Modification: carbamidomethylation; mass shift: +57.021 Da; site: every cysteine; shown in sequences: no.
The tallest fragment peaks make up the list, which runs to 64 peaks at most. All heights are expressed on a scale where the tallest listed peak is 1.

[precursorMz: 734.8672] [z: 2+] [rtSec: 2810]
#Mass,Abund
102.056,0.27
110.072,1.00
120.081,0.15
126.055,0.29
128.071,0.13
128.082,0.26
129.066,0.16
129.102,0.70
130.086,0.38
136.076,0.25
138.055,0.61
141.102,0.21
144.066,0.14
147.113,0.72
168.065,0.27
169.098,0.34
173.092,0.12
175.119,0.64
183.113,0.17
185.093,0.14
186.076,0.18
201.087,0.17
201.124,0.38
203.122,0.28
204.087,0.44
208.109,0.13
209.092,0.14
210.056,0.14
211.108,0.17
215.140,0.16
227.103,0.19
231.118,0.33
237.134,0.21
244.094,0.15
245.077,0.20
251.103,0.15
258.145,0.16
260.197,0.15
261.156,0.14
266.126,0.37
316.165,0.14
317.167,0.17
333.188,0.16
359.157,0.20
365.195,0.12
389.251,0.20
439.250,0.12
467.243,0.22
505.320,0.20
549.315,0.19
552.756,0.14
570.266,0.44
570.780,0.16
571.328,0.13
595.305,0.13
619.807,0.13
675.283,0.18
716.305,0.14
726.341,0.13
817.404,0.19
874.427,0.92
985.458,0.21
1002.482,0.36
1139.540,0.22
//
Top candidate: MVVHQGPSEDLTR
Chance of being right: 99%
Molecular formula: C61H101N19O21S | Calculated monoisotopic mass: 1467.7140 Da | Intensity explained: 36% | Backbone bonds with an ion: 7 of 12 | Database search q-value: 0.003 | Protein: FERM domain-containing protein (tln-1, G5EGK1) | Residues: 844-856 | Taxon: Caenorhabditis elegans | Order not fixed by the main ion series: M1-V2, P7-D10, L11-T12
Ion assignments: 110.072 is imm(H), 874.427 is y8, 175.119 is y1, 570.266 is y10^2, 1002.482 is y9, 231.118 is b2, 203.122 is a2, 102.056 is imm(E), 467.243 is b4, 1139.540 is y10, 985.458 is y9-NH3, 389.251 is y3, 817.404 is y7, 726.341 is parent-NH3^2, 619.807 is y11^2, 595.305 is b5, 439.250 is a4, 365.195 is VHQ internal

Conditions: Organisms in this study: Caenorhabditis elegans and Homo sapiens. Cleavage enzyme: trypsin. Spectra were acquired by HCD fragmentation; the instrument was Q Exactive HF.